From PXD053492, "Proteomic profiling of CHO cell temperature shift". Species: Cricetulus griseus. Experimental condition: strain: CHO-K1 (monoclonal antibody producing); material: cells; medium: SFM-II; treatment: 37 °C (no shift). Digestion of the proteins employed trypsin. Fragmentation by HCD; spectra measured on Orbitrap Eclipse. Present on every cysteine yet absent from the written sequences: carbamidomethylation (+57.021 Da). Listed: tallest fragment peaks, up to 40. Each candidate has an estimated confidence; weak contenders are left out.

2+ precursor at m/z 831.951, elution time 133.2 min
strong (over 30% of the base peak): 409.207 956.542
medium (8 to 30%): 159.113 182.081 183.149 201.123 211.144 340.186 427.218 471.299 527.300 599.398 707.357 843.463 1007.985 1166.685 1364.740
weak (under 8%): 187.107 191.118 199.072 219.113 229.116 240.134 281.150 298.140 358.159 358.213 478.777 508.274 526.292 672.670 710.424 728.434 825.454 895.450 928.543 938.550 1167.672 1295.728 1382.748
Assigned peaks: 159.113 internal-SV-CO, 182.081 y_1, 183.149 internal-LP-CO, 187.107 internal-SV, 201.123 a_2, 211.144 internal-LP, 229.116 b_2, 281.150 y_2, 340.186 internal-PIE, 358.159 b_3, 358.213 internal-PFL, 427.218 internal-PIES, 471.299 internal-PFLL, 478.777 b_8(2+), 527.300 b_9(2+), 707.357 y_6, 825.454 b_7-H2O, 843.463 b_7, 928.543 a_8, 938.550 b_8-H2O, 956.542 b_8, 1166.685 b_10, 1295.728 b_11, 1364.740 b_12-H2O, 1382.748 b_12
What it could be:
1. DLEKPFLLPIESVY [near certain, 99%]
PTMs: none; Formula: C80H123N15O23; Calculated mass: 1661.8916 Da; Explained intensity: 73%; Measured neutral mass: 1661.887 Da; Specificity: one end was not made by the enzyme; Order not fixed by the main ion series: D1-L2, K4-L7